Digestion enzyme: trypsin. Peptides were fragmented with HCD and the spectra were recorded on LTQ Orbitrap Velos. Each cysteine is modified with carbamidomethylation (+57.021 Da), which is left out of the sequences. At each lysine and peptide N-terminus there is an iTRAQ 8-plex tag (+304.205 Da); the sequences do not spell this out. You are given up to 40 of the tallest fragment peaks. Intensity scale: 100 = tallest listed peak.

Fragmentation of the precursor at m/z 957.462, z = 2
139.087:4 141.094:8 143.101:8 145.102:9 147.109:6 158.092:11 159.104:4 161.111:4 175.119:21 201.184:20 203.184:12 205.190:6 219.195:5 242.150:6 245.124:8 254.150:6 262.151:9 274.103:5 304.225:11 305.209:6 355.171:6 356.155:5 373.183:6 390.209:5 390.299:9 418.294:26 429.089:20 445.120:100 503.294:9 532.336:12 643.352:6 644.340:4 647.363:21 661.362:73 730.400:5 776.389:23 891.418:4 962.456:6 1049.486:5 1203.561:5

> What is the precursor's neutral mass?
Neutral mass = 2 × (m/z − 1.00728) = 1912.909 Da.

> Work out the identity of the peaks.
175.119 is y1, 262.151 is y2, 390.209 is y3, 503.294 is y4, 661.362 is y6, 776.389 is y7, 891.418 is y8, 962.456 is y9, 1049.486 is y10, 418.294 is b1, 532.336 is b2, 647.363 is b3, 158.092 is y1-17, 245.124 is y2-17, 373.183 is y3-17, 643.352 is y6-18, 644.340 is y6-17, 1203.561 is y12-64, 730.400 is b4-64, 390.299 is a1, 242.150 is int(LQ), 274.103 is int(SAD), 305.209 is cleaved tag

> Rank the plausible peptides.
{"LNDM[Oxidation]ASADDGTLQSR": 0.99}

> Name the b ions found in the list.
b1, b2 and b3.